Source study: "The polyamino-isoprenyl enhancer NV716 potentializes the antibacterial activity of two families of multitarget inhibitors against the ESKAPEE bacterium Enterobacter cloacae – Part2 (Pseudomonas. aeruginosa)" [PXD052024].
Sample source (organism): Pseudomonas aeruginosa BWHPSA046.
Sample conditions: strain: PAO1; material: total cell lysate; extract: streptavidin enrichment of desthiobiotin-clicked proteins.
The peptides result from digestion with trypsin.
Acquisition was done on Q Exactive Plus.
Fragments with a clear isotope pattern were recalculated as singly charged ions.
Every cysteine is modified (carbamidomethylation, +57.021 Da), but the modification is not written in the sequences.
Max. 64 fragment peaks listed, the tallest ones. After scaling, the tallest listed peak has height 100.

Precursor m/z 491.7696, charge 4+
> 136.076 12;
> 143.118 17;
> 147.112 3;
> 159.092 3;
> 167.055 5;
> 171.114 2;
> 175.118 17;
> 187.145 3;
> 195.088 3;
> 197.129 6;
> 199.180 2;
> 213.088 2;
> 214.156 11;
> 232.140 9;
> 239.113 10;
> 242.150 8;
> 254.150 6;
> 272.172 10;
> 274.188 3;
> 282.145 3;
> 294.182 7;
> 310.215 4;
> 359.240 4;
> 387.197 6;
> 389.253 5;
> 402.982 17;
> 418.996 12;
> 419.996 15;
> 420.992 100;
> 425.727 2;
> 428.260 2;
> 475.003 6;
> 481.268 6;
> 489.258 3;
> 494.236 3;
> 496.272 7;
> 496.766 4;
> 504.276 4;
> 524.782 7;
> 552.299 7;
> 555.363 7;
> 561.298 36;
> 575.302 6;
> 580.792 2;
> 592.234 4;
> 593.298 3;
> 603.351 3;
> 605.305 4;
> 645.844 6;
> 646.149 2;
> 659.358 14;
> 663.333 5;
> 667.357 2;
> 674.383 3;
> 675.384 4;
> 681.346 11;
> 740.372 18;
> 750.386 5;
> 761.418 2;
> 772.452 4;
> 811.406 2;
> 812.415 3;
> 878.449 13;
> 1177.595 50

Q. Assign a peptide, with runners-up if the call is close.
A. LREDVHQLGELLGDTIR (99%)

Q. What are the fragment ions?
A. 175.118 y1 | 389.253 y3 | 504.276 y4 | 561.298 y5 | 674.383 y6 | 750.386 b6 | 878.449 b7 | 496.272 b8++ | 524.782 b9++ | 1177.595 b10 | 645.844 b11++ | 667.357 y12-H2O++ | 580.792 b10-NH3++

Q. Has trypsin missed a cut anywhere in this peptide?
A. Missed sites: 1, after R2.

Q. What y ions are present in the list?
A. y1, y3, y4, y5 and y6.

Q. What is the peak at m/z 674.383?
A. That's y6 at m/z 674.383, in other words the last 6 residues (LGDTIR), charge 1+.

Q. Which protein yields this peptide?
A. Phosphoenolpyruvate carboxylase (ppc, Q9HXV3), residues 8 to 24.